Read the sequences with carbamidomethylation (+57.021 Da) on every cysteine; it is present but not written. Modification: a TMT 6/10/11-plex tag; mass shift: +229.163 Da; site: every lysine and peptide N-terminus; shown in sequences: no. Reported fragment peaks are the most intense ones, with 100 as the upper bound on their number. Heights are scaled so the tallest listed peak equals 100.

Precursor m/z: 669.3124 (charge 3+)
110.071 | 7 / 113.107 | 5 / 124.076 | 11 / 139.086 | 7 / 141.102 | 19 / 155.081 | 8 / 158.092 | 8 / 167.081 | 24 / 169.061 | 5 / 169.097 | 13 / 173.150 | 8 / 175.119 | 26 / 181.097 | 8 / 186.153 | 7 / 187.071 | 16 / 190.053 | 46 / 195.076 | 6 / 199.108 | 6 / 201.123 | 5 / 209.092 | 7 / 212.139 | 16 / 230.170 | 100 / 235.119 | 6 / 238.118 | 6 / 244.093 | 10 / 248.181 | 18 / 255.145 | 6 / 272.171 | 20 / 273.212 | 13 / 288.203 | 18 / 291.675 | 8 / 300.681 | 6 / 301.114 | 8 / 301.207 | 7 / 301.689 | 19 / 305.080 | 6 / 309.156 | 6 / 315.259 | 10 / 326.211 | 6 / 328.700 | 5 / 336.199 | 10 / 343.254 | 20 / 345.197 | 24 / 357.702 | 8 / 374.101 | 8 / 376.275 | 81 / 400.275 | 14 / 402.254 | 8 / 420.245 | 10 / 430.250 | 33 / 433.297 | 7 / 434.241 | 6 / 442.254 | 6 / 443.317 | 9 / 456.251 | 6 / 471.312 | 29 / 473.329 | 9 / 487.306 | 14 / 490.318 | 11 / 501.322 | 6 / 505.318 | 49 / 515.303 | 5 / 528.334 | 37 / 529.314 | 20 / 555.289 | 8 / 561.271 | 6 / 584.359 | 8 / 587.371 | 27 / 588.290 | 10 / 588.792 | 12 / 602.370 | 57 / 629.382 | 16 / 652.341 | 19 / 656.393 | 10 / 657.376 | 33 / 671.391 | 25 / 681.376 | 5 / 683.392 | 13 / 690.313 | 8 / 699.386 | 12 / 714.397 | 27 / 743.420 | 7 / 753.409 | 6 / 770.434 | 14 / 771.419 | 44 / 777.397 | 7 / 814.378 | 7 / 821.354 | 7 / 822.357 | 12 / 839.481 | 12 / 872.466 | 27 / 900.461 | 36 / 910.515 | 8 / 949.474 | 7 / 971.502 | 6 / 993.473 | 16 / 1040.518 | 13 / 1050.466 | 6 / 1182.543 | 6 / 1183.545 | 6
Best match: LGAGEGGEAS[Phospho]VS[Phospho]PEK - 99%
Calculated mass: 2004.9212 Da
Cleavages seen: 12 of 14
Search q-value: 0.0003
From protein: Treacle protein (TCOF1, Q13428)
Protein's organism: Homo sapiens
Order taken from the database: S10-S12
Peak annotations: 230.170 cleaved tag; 244.093 int(GEG); 301.114 int(GEGG); 301.689 y3++; 315.259 a1; 336.199 y4-H3PO4++; 343.254 b1; 376.275 y1; 400.275 b2; 443.317 a3; 471.312 b3; 487.306 y2-H2O; 505.318 y2; 528.334 b4; 584.359 y3-H2O; 602.370 y3; 629.382 a5; 657.376 b5; 671.391 y4-H3PO4; 714.397 b6; 743.420 a7; 753.409 b7-H2O; 771.419 b7; 872.466 a8; 900.461 b8; 971.502 b9; 1040.518 b10-H3PO4

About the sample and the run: The sample analysed here came from Homo sapiens. The sample: strain: KKU-055; material: biliary tract cancer cells; extract: IMAC phosphopeptide enrichment. Protein digestion was performed with trypsin. MS used: Q Exactive.